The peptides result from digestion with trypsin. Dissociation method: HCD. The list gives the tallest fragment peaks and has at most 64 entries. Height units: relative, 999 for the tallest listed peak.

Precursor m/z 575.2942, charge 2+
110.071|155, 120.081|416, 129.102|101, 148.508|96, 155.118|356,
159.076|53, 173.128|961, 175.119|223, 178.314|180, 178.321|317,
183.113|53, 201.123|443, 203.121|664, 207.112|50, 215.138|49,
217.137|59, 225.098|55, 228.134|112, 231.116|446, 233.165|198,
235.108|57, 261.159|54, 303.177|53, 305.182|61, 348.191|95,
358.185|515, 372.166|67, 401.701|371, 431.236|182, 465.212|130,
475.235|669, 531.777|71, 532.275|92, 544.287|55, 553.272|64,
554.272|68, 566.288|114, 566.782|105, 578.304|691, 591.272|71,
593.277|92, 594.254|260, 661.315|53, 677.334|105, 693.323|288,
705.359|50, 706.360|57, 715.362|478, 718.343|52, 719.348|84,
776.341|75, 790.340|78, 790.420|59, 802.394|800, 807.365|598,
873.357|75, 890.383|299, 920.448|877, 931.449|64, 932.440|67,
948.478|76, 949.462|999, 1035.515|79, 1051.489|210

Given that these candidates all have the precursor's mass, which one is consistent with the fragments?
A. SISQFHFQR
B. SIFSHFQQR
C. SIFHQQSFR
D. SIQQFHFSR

Answer: B, SIFSHFQQR.

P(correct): 99%
Fragment assignments:
175.12	y1 +R
303.18	y2 +Q
431.24	y3 +Q
578.30	y4 +F
715.36	y5 +H
358.19	y5++
802.39	y6 +S
401.70	y6++
949.46	y7 +F
475.24	y7++
531.78	y8++ +I
201.12	b2 +SI
348.19	b3 +F
719.35	b6 +SHF
931.45	y7-H2O
932.44	y7-NH3
183.11	b2-H2O
554.27	b5-H2O
173.13	a2
566.29	parent-H2O++
566.78	parent-NH3++
207.11	int. FS-CO
225.10	int. SH
233.17	int. IF-CO
235.11	int. FS
261.16	int. IF
372.17	int. FSH
110.07	imm. H
120.08	imm. F
532.28	y8++ 13C